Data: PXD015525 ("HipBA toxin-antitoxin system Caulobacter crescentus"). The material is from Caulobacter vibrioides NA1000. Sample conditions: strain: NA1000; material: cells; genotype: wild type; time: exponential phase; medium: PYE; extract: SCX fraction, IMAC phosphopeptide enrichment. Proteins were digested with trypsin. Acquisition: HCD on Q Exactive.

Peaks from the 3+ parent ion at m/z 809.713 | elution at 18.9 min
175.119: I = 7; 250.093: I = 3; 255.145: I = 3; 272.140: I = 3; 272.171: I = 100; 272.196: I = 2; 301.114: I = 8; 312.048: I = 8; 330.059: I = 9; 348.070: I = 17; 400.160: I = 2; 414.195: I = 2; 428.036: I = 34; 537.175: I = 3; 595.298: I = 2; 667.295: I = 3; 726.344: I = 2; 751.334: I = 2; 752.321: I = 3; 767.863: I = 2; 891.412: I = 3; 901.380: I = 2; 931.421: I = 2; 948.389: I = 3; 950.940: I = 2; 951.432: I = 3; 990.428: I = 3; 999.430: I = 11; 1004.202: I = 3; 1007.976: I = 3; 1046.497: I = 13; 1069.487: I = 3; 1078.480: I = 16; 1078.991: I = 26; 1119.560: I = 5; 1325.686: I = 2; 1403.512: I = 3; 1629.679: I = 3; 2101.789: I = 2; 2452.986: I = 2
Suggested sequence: GDQIITGYRDHGHM(+15.99)LAAGMDPR
Confidence: 85%
Lower-ranked matches: GDQIITGYRDHGHMLAAGM(+15.99)DPR [5%]
Elemental formula: C101H159N33O33S2
Monoisotopic mass: 2426.1219 Da
Share of listed intensity explained: 54%
Bond coverage: 7 of 21
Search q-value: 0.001
Protein: Pyruvate dehydrogenase E1 component subunit alpha (pdhA, A0A0H3C8U6)
Location: 78-99
Fragment matches, taking the likeliest candidate: 175.119 (y1), 255.145 (y2-NH3), 272.171 (y2), 301.114 (b3), 414.195 (b4), 891.412 (b16++), 950.940 (y17++), 1069.487 (b20-H2O++), 1078.480 (b20++), 1078.991 (b20++ isotope), 1119.560 (b10)